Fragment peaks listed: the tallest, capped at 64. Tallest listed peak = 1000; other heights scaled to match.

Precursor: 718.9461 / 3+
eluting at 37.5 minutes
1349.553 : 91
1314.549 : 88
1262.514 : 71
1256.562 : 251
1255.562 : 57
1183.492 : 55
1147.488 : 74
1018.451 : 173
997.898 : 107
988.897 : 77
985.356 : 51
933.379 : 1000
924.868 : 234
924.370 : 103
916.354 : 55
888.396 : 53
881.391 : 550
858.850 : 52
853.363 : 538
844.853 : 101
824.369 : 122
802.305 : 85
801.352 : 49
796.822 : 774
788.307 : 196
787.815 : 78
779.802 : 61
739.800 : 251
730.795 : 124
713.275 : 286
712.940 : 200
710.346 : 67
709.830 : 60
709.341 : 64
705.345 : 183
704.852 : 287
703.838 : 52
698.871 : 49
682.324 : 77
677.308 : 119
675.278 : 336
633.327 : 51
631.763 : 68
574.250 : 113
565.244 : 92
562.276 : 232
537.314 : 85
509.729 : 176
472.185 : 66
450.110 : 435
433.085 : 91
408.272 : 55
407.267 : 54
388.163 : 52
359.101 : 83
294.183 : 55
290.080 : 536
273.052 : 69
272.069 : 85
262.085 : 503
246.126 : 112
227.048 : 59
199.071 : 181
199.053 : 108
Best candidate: C[Carbamidomethyl]EC[Carbamidomethyl]LNESDEHGFDNC[Carbamidomethyl]LR, probability 99%
Modified residues: carbamidomethylation on C1, carbamidomethylation on C3 and carbamidomethylation on C15
Bond coverage: 13 of 16
Precursor neutral mass: 2153.816 Da
Stretches of unproven order: N14-R17
Matched peaks: a2 262.09; b2-H2O 272.07; b2 290.08; C[Carbamidomethyl]LN internal 388.16; b3 450.11; y8^2+ 509.73; y4 562.28; y9-H2O^2+ 565.24; y9^2+ 574.25; y10^2+ 631.76; y11^2+ 675.28; y5 677.31; precursor-H2O^3+ 712.94; precursor-NH3^3+ 713.28; y12-H2O^2+ 730.80; y12^2+ 739.80; y13-H2O^2+ 787.82; y13-NH3^2+ 788.31; y13^2+ 796.82; y6 824.37; y14-NH3^2+ 844.85; y14^2+ 853.36; y7 881.39; y15-H2O^2+ 924.37; y15-NH3^2+ 924.87; y15^2+ 933.38; y16-H2O^2+ 988.90; y16^2+ 997.90; y8 1018.45; y9 1147.49; y10 1262.51; y11 1349.55

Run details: The origin of the sample is Homo sapiens. Sample conditions: strain: BT-474; material: cultured breast cancer cells; extract: full proteome, hydrophilic strong anion exchange fractionation; fraction: 21. Spectra were acquired by HCD fragmentation.